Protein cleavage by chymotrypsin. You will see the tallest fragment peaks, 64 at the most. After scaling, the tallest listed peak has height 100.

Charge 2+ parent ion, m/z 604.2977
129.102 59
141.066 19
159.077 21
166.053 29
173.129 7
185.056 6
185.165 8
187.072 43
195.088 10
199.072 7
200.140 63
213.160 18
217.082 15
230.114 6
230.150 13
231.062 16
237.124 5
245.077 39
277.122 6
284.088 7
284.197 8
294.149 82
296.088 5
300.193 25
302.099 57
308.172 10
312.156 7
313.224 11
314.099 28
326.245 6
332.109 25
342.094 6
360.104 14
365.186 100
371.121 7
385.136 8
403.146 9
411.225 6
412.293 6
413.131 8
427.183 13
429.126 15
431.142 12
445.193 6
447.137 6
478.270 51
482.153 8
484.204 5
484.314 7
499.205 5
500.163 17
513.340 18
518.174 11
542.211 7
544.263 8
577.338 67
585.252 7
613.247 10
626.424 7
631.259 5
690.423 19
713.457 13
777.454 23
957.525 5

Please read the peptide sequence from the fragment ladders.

Since the precursor at m/z 604.2977 has charge 2+, its neutral mass is 1206.581 Da.

The y series goes from the C-terminus, and its starting value is water plus a proton (19.018):
y1 166.053: +147.035 = M(+15.99)
y2 294.149: +128.096 = K
y3 365.186: +71.037 = A
y4 478.270: +113.084 = L/I
y5 577.338: +99.068 = V
y6 690.423: +113.085 = L/I
y7 777.454: +87.031 = S
Intact peptide (MH+) less the final y ion: 430.13 = residues left unassigned

b ions in order from the N-terminus, measured from a proton (1.007):
b 187.072: +186.065 = perhaps W, or A + D, or E + G (order unknown)
b 302.099: +115.027 = D
b 431.142: +129.043 = E
b 518.174: +87.032 = S
b 631.259: +113.085 = L/I

So far the sequence reads <gap 186.065>DESLVLAKM(+15.99), with masses in place of the unread parts. Each L may be isoleucine.

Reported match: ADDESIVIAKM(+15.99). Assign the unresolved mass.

186.065 = AD (calculated 186.064)
Peptide mass: 1206.580 Da (calculated).

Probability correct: 99%
Ion assignments: a2 at 159.077 | y1 at 166.053 | internal-IV-CO at 185.165 | b2 at 187.072 | internal-ES-H2O at 199.072 | internal-AK at 200.140 | internal-IV at 213.160 | internal-ES at 217.082 | y2-CH4SO at 230.150 | internal-DD at 231.062 | internal-DE at 245.077 | y2-NH3 at 277.122 | b3-H2O at 284.088 | internal-VIA at 284.197 | y2 at 294.149 | internal-SIV at 300.193 | b3 at 302.099 | internal-IAK at 313.224 | internal-DES-H2O at 314.099 | internal-IVI at 326.245 | internal-DES at 332.109 | internal-DDE-H2O at 342.094 | internal-DDE at 360.104 | y3 at 365.186 | a4 at 403.146 | internal-VIAK at 412.293 | b4-H2O at 413.131 | b4 at 431.142 | internal-DESI at 445.193 | internal-DDES at 447.137 | y4 at 478.270 | b5-H2O at 500.163 | y5-CH4SO at 513.340 | b5 at 518.174 | y5 at 577.338 | b6-H2O at 613.247 | y6-CH4SO at 626.424 | b6 at 631.259 | y6 at 690.423 | y7-CH4SO at 713.457 | y7 at 777.454 | y9-CH4SO at 957.525